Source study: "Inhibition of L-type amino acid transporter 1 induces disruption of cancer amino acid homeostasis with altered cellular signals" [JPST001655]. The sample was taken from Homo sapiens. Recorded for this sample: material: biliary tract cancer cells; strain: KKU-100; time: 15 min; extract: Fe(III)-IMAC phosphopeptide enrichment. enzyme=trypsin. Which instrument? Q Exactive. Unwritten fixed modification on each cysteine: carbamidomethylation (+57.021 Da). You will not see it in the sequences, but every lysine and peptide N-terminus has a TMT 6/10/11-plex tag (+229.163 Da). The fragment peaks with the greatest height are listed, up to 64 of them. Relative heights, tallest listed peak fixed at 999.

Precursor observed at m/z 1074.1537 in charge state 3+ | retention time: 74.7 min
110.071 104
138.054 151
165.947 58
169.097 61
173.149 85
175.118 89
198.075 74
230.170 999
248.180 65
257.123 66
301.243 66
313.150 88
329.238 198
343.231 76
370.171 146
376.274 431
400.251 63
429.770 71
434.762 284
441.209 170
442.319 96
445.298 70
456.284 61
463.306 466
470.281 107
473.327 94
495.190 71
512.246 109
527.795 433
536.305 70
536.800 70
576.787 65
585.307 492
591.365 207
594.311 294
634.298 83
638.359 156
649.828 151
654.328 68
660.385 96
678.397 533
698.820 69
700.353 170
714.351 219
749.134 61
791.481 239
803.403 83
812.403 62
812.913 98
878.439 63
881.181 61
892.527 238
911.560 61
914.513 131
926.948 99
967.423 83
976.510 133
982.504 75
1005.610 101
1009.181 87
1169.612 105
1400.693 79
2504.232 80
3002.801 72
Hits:
* VLSRNS[+79.9663]ADDEELT[+79.9663]NDS[+79.9663]LTLSQSK | 0.95
Calculated mass: 3219.4392 Da | Mass error: +0.0 ppm | Protein match: PHD finger protein 14 (PHF14, O94880) | Location: 275-297
Fragment matches:
230.170 → intact tag
301.243 → a1
329.238 → b1
343.231 → b4 2+
376.274 → y1
400.251 → b5 2+
434.762 → b6-H3PO4 2+
442.319 → b2
445.298 → y2-H2O
463.306 → y2
470.281 → b7-H3PO4 2+
527.795 → b8-H3PO4 2+
576.787 → b8 2+
585.307 → b9-H3PO4 2+
591.365 → y3
634.298 → b9 2+
649.828 → b10-H3PO4 2+
660.385 → y4-H2O
678.397 → y4
698.820 → b10 2+
714.351 → b11-H3PO4 2+
791.481 → y5
892.527 → y6
1005.610 → y7
1169.612 → b9-H3PO4